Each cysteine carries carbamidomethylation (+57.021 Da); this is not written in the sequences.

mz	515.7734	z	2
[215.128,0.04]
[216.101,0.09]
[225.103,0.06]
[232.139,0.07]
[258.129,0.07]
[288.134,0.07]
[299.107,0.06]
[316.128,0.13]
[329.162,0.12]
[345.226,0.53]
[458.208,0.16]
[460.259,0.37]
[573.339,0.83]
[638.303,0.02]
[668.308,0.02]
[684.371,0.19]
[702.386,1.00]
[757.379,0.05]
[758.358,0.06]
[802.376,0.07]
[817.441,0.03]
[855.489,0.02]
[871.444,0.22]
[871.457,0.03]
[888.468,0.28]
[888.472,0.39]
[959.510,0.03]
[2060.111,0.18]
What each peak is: {"y2 +GR": 232.139, "y3 +L": 345.226, "y4 +D": 460.259, "y5 +I": 573.339, "y6 +E": 702.386, "y7 +W": 888.468, "y8 +A": 959.510, "b3 +AAW": 329.162, "b4 +E": 458.208, "y6-18": 684.371, "y7-17": 871.444, "b6-18": 668.308, "int AW": 258.129}
Proposed peptide: AAWEIDLGR
How sure: near certain, 99%
Chemical formula: C46H71N13O14 | Calculated mass: 1029.5243 Da | Matched intensity: 75% | Bonds covered: 7 of 8 | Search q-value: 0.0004 | From protein: Medium-chain specific acyl-CoA dehydrogenase, mitochondrial (acadm.L, Q6DEB8) | Location: 342-350 | Taxon: Xenopus laevis | Precursor neutral mass: 1029.532 Da

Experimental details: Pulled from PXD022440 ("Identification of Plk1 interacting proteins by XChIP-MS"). Source species: Xenopus laevis. Recorded for this sample: material: chromatin immunoprecipitate from sperm nuclei replicated in egg extract; extract: formaldehyde cross-linked chromatin immunoprecipitation, in-gel tryptic digest. Proteolytic enzyme: trypsin. Measurements were performed with TripleTOF 4600 as the instrument.